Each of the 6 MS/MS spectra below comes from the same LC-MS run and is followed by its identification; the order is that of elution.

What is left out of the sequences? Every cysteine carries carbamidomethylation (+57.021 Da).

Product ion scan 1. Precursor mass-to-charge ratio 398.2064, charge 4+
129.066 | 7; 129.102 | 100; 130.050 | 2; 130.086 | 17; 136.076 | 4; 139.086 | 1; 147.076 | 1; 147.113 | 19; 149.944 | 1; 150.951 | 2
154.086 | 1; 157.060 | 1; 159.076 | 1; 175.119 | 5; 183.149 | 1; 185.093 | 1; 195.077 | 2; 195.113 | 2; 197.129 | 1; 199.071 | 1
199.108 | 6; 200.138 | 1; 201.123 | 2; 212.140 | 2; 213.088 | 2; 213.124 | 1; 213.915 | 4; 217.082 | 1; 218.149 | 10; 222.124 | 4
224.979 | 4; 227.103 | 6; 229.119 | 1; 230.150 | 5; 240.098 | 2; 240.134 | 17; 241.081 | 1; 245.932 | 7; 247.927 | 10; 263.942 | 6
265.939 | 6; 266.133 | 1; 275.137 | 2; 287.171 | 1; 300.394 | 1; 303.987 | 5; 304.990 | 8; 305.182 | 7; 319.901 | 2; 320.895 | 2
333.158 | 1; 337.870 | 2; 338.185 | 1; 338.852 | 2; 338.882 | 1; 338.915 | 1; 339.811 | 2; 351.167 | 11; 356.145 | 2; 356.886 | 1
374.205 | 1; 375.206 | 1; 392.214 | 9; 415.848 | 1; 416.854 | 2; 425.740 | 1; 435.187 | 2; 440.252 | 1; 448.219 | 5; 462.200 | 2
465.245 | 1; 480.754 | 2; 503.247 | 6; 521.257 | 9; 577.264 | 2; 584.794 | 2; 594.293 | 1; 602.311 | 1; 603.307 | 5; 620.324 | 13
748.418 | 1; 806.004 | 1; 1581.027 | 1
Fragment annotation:
  147.113 y1
  218.149 y2
  305.182 y3
  392.214 y4
  521.257 y5
  620.324 y6
  748.418 y7
  129.102 y1-H2O
  130.086 y1-NH3
  200.138 y2-H2O
  201.123 y2-NH3
  287.171 y3-H2O
  374.205 y4-H2O
  503.247 y5-H2O
  602.311 y6-H2O
  480.754 y9-H2O²⁺
  240.098 b2-H2O
  241.081 b2-NH3
  185.093 b3-NH3²⁺
  465.245 b4-H2O
  594.293 b5-H2O
  356.145 PEE internal
Proposed sequence: EQKPEETKVESSAK
Confidence in the match: 99%
Could also be: none
Calculated mass: 1588.7944 Da

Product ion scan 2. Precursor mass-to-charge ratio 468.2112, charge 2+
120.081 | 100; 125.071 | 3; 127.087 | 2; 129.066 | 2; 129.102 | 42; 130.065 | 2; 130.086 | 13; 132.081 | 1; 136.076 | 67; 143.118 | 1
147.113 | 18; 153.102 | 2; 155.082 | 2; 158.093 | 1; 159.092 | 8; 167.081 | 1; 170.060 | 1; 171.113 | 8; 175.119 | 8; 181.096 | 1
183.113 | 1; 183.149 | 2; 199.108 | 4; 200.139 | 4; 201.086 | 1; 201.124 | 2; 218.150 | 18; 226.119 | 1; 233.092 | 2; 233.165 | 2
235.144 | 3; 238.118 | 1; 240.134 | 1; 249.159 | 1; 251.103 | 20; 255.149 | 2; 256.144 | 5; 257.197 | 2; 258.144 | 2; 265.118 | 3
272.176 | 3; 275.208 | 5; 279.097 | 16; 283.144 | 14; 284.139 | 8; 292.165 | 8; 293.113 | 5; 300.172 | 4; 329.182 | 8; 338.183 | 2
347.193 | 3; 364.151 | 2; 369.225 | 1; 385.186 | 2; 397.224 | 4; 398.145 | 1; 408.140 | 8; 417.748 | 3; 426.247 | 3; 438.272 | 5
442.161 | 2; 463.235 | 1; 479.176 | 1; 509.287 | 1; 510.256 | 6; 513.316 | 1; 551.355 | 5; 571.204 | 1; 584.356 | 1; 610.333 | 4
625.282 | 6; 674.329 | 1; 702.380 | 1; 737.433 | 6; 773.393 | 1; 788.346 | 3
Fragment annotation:
  147.113 y1
  218.150 y2
  347.193 y3
  510.256 y4
  625.282 y5
  788.346 y6
  129.102 y1-H2O
  130.086 y1-NH3
  200.139 y2-H2O
  201.124 y2-NH3
  329.182 y3-H2O
  283.144 a2
  201.086 EA internal
  251.103 YD-CO internal
  265.118 YE-CO internal
  279.097 YD internal
  293.113 YE internal
  364.151 YEA internal
  408.140 DYE internal
  442.161 YDY internal
  479.176 DYEA internal
  571.204 YDYE internal
  120.081 immonium F
  136.076 immonium Y
Proposed sequence: FYDYEAK
Confidence in the match: 99%
Could also be: none
Calculated mass: 934.4072 Da
Probably co-isolated: TPWLYKK [z=2] - b2 199.108, y2 275.208, b3 385.186, y3 438.272, y4 551.355, y5 737.433

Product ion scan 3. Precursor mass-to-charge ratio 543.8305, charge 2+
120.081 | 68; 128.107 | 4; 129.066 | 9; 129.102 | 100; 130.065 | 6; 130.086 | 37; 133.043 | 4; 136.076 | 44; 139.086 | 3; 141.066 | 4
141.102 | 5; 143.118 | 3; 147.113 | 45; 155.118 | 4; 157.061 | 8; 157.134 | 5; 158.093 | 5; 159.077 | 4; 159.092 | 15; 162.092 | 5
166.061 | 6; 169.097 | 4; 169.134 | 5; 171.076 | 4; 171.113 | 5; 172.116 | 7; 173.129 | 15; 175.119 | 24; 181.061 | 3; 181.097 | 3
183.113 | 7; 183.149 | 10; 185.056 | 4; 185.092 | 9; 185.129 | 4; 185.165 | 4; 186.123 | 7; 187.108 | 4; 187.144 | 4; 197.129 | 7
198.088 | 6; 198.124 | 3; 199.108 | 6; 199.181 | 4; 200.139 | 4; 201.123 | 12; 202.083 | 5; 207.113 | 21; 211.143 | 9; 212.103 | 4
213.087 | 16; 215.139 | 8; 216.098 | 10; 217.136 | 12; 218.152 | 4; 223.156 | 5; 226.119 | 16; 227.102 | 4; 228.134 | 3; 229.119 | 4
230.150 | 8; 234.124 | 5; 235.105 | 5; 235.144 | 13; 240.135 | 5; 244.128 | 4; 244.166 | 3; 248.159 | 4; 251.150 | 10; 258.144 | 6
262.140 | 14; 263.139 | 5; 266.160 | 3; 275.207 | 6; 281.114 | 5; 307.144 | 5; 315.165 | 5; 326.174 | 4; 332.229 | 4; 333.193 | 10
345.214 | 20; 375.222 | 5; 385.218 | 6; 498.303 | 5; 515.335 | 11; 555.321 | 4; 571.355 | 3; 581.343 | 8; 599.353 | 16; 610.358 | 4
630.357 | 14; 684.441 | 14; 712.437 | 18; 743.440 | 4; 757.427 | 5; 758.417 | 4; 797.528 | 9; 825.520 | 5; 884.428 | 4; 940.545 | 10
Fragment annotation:
  147.113 y1
  262.140 y2
  375.222 y3
  385.218 b3
  498.303 b4
  599.353 b5
  712.437 b6
  825.520 b7
  940.545 b8
  129.102 y1-H2O
  130.086 y1-NH3
  244.128 y2-H2O
  581.343 b5-H2O
  571.355 a5
  684.441 a6
  797.528 a7
Proposed sequence: RVEITILDK
Confidence in the match: 99%
Could also be: none
Calculated mass: 1085.6445 Da

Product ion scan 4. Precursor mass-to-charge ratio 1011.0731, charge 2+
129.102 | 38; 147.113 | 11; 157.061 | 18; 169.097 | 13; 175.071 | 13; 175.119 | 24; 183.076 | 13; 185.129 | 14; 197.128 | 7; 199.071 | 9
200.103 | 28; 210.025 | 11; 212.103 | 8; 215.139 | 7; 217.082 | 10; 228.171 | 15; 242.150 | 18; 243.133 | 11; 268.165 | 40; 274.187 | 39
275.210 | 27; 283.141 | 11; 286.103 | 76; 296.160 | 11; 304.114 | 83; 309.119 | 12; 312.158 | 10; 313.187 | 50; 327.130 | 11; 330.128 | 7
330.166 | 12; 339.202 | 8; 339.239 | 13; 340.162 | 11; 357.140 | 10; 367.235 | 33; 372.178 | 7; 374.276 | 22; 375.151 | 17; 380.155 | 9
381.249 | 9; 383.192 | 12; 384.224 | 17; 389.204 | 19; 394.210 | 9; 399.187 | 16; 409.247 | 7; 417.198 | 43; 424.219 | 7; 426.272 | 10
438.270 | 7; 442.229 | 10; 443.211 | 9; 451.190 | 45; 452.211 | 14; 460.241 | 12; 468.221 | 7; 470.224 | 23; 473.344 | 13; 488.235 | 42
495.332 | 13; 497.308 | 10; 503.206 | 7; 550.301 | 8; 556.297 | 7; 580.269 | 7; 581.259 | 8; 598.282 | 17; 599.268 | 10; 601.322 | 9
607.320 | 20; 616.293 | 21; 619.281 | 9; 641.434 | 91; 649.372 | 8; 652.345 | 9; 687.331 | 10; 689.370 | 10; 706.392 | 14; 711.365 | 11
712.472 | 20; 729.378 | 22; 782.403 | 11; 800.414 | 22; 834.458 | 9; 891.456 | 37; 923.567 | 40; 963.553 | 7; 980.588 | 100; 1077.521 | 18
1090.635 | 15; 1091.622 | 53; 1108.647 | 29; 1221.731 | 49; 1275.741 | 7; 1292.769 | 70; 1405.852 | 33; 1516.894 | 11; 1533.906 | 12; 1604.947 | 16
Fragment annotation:
  147.113 y1
  275.210 y2
  374.276 y3
  473.344 y4
  641.434 y6
  712.472 y7
  923.567 y9
  980.588 y10
  1108.647 y11
  1221.731 y12
  1292.769 y13
  1405.852 y14
  1533.906 y15
  1604.947 y16
  175.071 b2
  304.114 b3
  417.198 b4
  488.235 b5
  616.293 b6
  729.378 b7
  800.414 b8
  129.102 y1-H2O
  963.553 y10-NH3
  1091.622 y11-NH3
  1275.741 y13-NH3
  1516.894 y15-NH3
  157.061 b2-H2O
  286.103 b3-H2O
  399.187 b4-H2O
  470.224 b5-H2O
  598.282 b6-H2O
  599.268 b6-NH3
  711.365 b7-H2O
  782.403 b8-H2O
  389.204 a4
  460.241 a5
  169.097 AP internal
  185.129 IA internal
  199.071 SE-H2O internal
  200.103 AQ internal
  212.103 PN internal
  215.139 EI-CO internal
  217.082 SE internal
  228.171 VK internal
  242.150 QL internal
  243.133 EI internal
  268.165 PAV internal
  283.141 QGP internal
  312.158 SEI-H2O internal
  313.187 IAQ internal
  330.166 SEI internal
  339.202 APAV internal
  340.162 GPNA internal
  367.235 PAVV internal
  384.224 AQLA internal
  426.272 IAQL internal
  442.229 EIAQ internal
  495.332 PAVVK internal
  550.301 PNAPAV internal
Proposed sequence: SSEIAQLAIQGPNAPAVVKK
Confidence in the match: 99%
Could also be: none
Calculated mass: 2020.1317 Da

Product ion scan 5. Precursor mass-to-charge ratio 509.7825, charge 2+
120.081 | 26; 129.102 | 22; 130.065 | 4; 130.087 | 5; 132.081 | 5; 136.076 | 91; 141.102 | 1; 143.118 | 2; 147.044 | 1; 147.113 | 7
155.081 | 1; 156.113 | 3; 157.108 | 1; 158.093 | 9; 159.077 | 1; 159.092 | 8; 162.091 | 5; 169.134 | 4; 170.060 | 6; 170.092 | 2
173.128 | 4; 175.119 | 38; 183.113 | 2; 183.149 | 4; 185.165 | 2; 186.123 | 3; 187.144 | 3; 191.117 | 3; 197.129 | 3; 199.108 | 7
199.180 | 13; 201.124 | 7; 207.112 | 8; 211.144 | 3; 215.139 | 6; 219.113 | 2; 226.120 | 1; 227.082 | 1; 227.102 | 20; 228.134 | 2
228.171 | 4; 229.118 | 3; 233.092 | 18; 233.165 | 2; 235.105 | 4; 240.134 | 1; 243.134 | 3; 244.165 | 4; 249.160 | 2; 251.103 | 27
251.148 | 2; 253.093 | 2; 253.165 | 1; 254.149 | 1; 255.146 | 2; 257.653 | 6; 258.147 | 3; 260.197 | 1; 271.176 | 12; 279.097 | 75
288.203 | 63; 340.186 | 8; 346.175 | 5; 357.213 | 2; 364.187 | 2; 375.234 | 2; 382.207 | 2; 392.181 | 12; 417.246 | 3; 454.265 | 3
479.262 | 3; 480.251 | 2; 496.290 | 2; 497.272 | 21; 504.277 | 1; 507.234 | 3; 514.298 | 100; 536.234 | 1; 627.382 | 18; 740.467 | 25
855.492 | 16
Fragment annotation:
  175.119 y1
  288.203 y2
  417.246 y3
  514.298 y4
  257.653 y4²⁺
  627.382 y5
  740.467 y6
  855.492 y7
  279.097 b2
  392.181 b3
  157.108 y1-H2O
  158.093 y1-NH3
  271.176 y2-NH3
  496.290 y4-H2O
  497.272 y4-NH3
  251.103 a2
  364.187 a3
  183.149 IP-CO internal
  199.108 PE-CO internal
  201.124 DL-CO internal
  211.144 IP internal
  215.139 EL-CO internal
  227.102 PE internal
  229.118 DL internal
  243.134 EL internal
  340.186 IPE internal
  136.076 immonium Y
Proposed sequence: YDLIPELR
Confidence in the match: 99%
Could also be: none
Calculated mass: 1017.5495 Da

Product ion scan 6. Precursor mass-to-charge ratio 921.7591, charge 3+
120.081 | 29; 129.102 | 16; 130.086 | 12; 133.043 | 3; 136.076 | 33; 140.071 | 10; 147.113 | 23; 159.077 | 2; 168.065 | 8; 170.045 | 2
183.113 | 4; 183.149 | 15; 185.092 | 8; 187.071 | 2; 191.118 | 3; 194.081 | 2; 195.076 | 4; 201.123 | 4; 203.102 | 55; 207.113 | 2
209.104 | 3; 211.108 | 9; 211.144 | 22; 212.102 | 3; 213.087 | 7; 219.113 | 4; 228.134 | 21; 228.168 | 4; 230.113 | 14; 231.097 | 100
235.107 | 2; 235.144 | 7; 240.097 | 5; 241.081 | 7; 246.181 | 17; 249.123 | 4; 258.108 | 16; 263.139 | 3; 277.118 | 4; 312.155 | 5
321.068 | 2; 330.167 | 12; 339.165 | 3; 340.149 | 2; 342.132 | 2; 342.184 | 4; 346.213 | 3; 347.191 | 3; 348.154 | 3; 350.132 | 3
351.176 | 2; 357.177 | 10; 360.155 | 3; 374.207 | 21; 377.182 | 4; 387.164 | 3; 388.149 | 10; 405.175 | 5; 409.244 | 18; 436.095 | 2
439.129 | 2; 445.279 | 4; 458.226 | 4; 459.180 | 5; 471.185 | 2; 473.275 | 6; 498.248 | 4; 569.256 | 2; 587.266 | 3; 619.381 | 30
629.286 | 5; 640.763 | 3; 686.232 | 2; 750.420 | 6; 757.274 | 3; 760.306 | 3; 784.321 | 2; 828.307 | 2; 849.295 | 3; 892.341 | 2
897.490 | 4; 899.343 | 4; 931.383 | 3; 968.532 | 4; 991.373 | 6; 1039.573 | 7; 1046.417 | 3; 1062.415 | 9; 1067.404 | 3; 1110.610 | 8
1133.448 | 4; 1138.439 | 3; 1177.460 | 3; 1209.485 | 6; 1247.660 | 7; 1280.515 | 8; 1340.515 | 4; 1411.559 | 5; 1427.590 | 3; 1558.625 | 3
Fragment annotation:
  147.113 y1
  246.181 y2
  409.244 y3
  619.381 y5
  750.420 y6
  897.490 y7
  968.532 y8
  1039.573 y9
  1110.610 y10
  1247.660 y11
  231.097 b2
  330.167 b3
  458.226 b4
  587.266 b5
  129.102 y1-H2O
  130.086 y1-NH3
  228.168 y2-H2O
  213.087 b2-H2O
  312.155 b3-H2O
  569.256 b5-H2O
  203.102 a2
  183.149 PL-CO internal
  191.118 FA-CO internal
  207.113 AY-CO internal
  209.104 HA internal
  211.144 PL internal
  219.113 FA internal
  228.134 VQ internal
  230.113 QE-CO internal
  235.107 AY internal
  235.144 YV-CO internal
  240.097 QE-H2O internal
  249.123 EF-CO internal
  258.108 QE internal
  263.139 YV internal
  277.118 EF internal
  321.068 CC internal
  339.165 EVQ-H2O internal
  342.184 MPL internal
  348.154 EFA internal
  350.132 AYD internal
  351.176 HAAA internal
  357.177 EVQ internal
  374.207 PLY internal
  387.164 QEF-H2O internal
  405.175 QEF internal
  436.095 DCC internal
  439.129 YDC internal
  473.275 PLYV internal
  120.081 immonium F
  133.043 immonium C(cam)
  136.076 immonium Y
Proposed sequence: TEVQEFAYDCCLHAAAFMPLYVK
Confidence in the match: 99%
Could also be: none
Calculated mass: 2762.2543 Da

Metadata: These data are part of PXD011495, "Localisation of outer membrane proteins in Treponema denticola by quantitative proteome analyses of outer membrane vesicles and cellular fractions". Sample origin: Treponema denticola ATCC 35405. Sample conditions: strain: ATCC 35405. Proteolysis was carried out with trypsin. The peptides were measured on Q Exactive.